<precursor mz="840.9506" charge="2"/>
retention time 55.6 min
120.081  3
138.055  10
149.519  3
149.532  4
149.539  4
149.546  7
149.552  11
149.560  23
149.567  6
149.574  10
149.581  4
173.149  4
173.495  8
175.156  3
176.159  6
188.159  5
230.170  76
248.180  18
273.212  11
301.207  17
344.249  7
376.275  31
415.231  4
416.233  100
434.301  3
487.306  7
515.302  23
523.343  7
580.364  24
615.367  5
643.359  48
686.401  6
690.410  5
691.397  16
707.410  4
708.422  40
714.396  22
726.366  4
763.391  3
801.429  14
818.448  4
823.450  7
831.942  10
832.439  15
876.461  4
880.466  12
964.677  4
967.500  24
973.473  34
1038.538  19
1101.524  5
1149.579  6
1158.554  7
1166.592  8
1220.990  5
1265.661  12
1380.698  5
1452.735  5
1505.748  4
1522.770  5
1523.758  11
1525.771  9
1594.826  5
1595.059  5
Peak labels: b_2 (416.23), tag ion (230.17), b_4 (643.36), y_4 (708.42), b_8 (973.47), y_1 (376.28), y_7 (967.50), y_3 (580.36), b_3 (515.30), b_5 (714.40), y_8 (1038.54), b_1 (301.21), y_4-NH3 (691.40), parent-NH3++ (832.44), b_6 (801.43), y_10 (1265.66), y_6 (880.47), a_1 (273.21), parent-H2O++ (831.94), y_9 (1166.59), y_5 (823.45), y_2 (523.34), b_10 (1158.55), a_3 (487.31), y_9-NH3 (1149.58), a_5 (686.40), a_4 (615.37), b_9 (1101.52), y_11 (1380.70), y_4-H2O (690.41), imm(F) (120.08)
Likeliest peptide: [TMT6plex]-ADVQASGDQGFK[TMT6plex] - 0.99
Modified residues: a TMT 6/10/11-plex tag on the N-terminus and a TMT 6/10/11-plex tag on K12; Intensity explained: 74%; Bond coverage: 11 of 11; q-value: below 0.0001; Precursor neutral mass: 1679.887 Da; Order not fixed by the main ion series: none

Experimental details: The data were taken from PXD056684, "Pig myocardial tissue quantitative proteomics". The origin of the sample is Sus scrofa domesticus. Sample conditions: strain: Large White; material: myocardial tissue. Digestion of the proteins employed trypsin. How were the spectra acquired? On Orbitrap Fusion, using HCD.